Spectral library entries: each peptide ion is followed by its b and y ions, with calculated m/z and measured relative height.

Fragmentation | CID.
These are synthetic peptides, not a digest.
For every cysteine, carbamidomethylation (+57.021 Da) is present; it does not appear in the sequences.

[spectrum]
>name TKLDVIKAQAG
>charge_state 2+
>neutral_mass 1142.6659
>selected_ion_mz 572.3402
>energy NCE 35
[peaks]
914.531 | 1000 = y(9)
801.446 | 620 = y(8)
670.413 | 390 = b(6)
587.351 | 360 = y(6)
557.329 | 340 = b(5)
474.267 | 300 = y(5)
230.150 | 270 = b(2)
686.420 | 270 = y(7)
458.261 | 220 = b(4)
499.306 | 210 = b(9)(2+)
534.824 | 200 = b(10)(2+)
343.234 | 190 = b(3)
399.758 | 140 = b(7)(2+)
521.816 | 120 = y(10)(2+)
798.508 | 110 = b(7)
869.545 | 80 = b(8)
997.604 | 40 = b(9)
346.172 | 30 = y(4)
275.135 | 10 = y(3)

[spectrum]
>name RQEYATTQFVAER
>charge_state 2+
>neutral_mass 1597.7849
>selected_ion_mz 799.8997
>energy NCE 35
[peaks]
1185.590 | 1000 = y(10)
1424.680 | 905 = b(12)
1442.691 | 762 = y(12)
978.464 | 667 = b(8)
414.210 | 619 = b(3)
1224.601 | 524 = b(10)
1125.532 | 428 = b(9)
563.270 | 381 = b(9)(2+)
749.358 | 381 = b(6)
612.804 | 333 = b(10)(2+)
850.405 | 333 = b(7)
951.489 | 333 = y(8)
648.310 | 286 = b(5)
1022.527 | 286 = y(9)
1295.638 | 286 = b(11)
375.199 | 190 = y(3)
474.267 | 143 = y(4)
621.336 | 143 = y(5)
657.820 | 143 = y(11)(2+)
1314.632 | 143 = y(11)
285.167 | 95 = b(2)
577.273 | 95 = b(4)
712.844 | 95 = b(12)(2+)
425.706 | 48 = b(7)(2+)

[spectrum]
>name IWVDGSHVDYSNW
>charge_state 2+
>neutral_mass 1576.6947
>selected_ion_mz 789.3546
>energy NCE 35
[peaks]
1172.537 | 1000 = b(10)
1179.470 | 600 = y(10)
687.310 | 567 = b(12)(2+)
1009.474 | 500 = b(9)
1259.569 | 400 = b(11)
1278.539 | 400 = y(11)
569.235 | 333 = y(4)
732.813 | 300 = y(12)(2+)
894.447 | 300 = b(8)
1373.612 | 300 = b(12)
300.171 | 267 = b(2)
406.172 | 267 = y(3)
1064.443 | 267 = y(9)
658.320 | 233 = b(6)
399.239 | 167 = b(3)
514.266 | 167 = b(4)
639.773 | 167 = y(11)(2+)
684.262 | 167 = y(5)
319.140 | 133 = y(2)
920.390 | 100 = y(7)
571.287 | 67 = b(5)
586.772 | 67 = b(10)(2+)
1007.422 | 67 = y(8)
590.239 | 33 = y(10)(2+)
795.378 | 33 = b(7)

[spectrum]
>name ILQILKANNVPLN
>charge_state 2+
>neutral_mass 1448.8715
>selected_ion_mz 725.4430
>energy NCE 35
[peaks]
1107.688 | 1000 = b(10)
343.198 | 520 = y(3)
1008.620 | 130 = b(9)
659.416 | 90 = b(12)(2+)
442.266 | 80 = y(4)
869.484 | 80 = y(8)
581.402 | 60 = b(5)
668.901 | 50 = y(12)(2+)
602.874 | 40 = b(11)(2+)
780.534 | 40 = b(7)
894.577 | 40 = b(8)
982.568 | 40 = y(9)
468.318 | 30 = b(4)
554.348 | 30 = b(10)(2+)
612.359 | 30 = y(11)(2+)
670.352 | 30 = y(6)
709.497 | 30 = b(6)
741.389 | 30 = y(7)
355.234 | 20 = b(3)
556.309 | 20 = y(5)
1095.652 | 20 = y(10)

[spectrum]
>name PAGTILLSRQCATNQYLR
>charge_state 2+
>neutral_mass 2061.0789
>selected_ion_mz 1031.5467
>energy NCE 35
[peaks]
1153.542 | 1000 = y(9)
909.552 | 765 = b(9)
1887.974 | 647 = b(17)
865.453 | 588 = y(7)
806.417 | 412 = b(15)(2+)
794.416 | 353 = y(6)
1025.483 | 353 = y(8)
1268.678 | 353 = b(12)
1483.769 | 353 = b(14)
553.334 | 294 = b(6)
983.020 | 294 = y(17)(2+)
1197.641 | 294 = b(11)
579.325 | 235 = y(4)
693.368 | 235 = y(5)
868.467 | 235 = y(14)(2+)
918.991 | 235 = y(15)(2+)
944.491 | 235 = b(17)(2+)
947.502 | 235 = y(16)(2+)
1369.726 | 235 = b(13)
1611.827 | 235 = b(15)
440.250 | 177 = b(5)
451.266 | 177 = y(3)
698.841 | 177 = y(11)(2+)
753.451 | 177 = b(8)
811.925 | 177 = y(13)(2+)
887.949 | 177 = b(16)(2+)
655.325 | 118 = y(10)(2+)
666.419 | 118 = b(7)
742.388 | 118 = b(14)(2+)
755.383 | 118 = y(12)(2+)
1037.610 | 118 = b(10)
1309.643 | 118 = y(10)
1396.675 | 118 = y(11)
1509.759 | 118 = y(12)
1774.891 | 118 = b(16)
327.166 | 59 = b(4)
519.309 | 59 = b(10)(2+)
634.843 | 59 = b(12)(2+)
685.366 | 59 = b(13)(2+)

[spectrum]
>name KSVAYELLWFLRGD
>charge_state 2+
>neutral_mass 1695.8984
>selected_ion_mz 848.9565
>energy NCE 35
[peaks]
793.399 | 1000 = y(6)
753.927 | 910 = b(12)(2+)
782.438 | 520 = b(13)(2+)
607.320 | 430 = y(5)
906.483 | 420 = y(7)
904.514 | 390 = b(8)
791.430 | 370 = b(7)
1019.567 | 300 = y(8)
1090.593 | 300 = b(9)
1311.673 | 250 = y(10)
1148.610 | 240 = y(9)
1568.811 | 180 = y(13)
678.346 | 160 = b(6)
1382.710 | 160 = y(11)
1350.746 | 140 = b(11)
460.251 | 130 = y(4)
347.167 | 120 = y(3)
549.303 | 100 = b(5)
1237.662 | 100 = b(10)
784.909 | 80 = y(13)(2+)
1481.779 | 80 = y(12)
675.876 | 50 = b(11)(2+)
386.240 | 40 = b(4)
741.393 | 30 = y(12)(2+)
315.203 | 20 = b(3)
574.809 | 20 = y(9)(2+)
619.334 | 20 = b(10)(2+)